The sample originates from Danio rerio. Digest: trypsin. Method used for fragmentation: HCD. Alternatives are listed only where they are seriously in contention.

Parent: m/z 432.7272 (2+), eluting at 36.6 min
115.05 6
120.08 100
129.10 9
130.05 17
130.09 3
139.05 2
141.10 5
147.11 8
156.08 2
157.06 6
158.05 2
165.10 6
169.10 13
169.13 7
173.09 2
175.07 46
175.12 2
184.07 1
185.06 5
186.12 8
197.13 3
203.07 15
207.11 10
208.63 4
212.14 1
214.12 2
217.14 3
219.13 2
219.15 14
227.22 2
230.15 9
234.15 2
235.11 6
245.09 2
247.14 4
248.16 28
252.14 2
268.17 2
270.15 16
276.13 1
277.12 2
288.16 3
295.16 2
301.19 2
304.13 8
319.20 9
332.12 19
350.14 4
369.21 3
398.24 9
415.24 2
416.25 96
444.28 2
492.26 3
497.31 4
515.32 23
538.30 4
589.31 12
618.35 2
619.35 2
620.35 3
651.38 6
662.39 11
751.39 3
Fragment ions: y1 +K 147.11, y2 +T 248.16, y3 +A 319.20, y4 +P 416.25, y4^2+ 208.63, y5 +V 515.32, y6 +F 662.39, b2 +DS 203.07, b3 +F 350.14, y1-H2O 129.10, y1-NH3 130.09, y2-H2O 230.15, y3-H2O 301.19, y4-H2O 398.24, y5-H2O 497.31, b2-H2O 185.06, b3-H2O 332.12, a2 175.07, int(PA-CO) 141.10, int(PA) 169.10, int(VP-CO) 169.13, int(AT) 173.09, int(VP) 197.13, int(SF-CO) 207.11, int(FV-CO) 219.15, int(SF) 235.11, int(FV) 247.14, int(PAT-H2O) 252.14, int(VPA) 268.17, int(PAT) 270.15, int(VPAT) 369.21, int(FVPA) 415.24, Imm-F 120.08
Candidate: DSFVPATK
Certainty: 99%
Monoisotopic mass: 863.4389 Da
Matched intensity: 81%
Bonds covered: 6 of 7
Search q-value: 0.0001
Measured neutral mass: 863.440 Da
Residues whose order the peaks leave open: D1-S2